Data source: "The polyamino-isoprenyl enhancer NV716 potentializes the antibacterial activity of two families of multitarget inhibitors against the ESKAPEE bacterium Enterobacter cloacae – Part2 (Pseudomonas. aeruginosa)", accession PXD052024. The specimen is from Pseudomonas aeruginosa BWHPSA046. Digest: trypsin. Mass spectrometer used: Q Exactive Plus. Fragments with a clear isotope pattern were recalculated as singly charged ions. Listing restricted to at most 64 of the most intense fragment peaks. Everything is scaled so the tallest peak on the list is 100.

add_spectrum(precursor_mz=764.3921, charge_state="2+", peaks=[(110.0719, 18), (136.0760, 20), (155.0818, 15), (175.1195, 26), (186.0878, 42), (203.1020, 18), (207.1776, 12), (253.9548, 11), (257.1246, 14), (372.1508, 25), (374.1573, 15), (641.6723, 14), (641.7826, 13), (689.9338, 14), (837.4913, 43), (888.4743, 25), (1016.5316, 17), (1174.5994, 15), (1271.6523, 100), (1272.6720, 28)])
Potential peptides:
* ANAPGTGAELADLTAR (90%)
Theoretical neutral mass: 1526.7689 Da; Mass error: +0.5 ppm; Matched intensity: 52%; Bonds covered: 6 of 15; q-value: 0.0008; Observed mass: 1526.770 Da; Residues whose order the peaks leave open: A1-N2, G5-T6, G7-A8, E9-A15
Fragment ions: int. PG = 155.0818; y1 = 175.1195; b2 = 186.0878; b3 = 257.1246; y8 = 888.4743; y10 = 1016.5316; y12 = 1174.5994; y13 = 1271.6523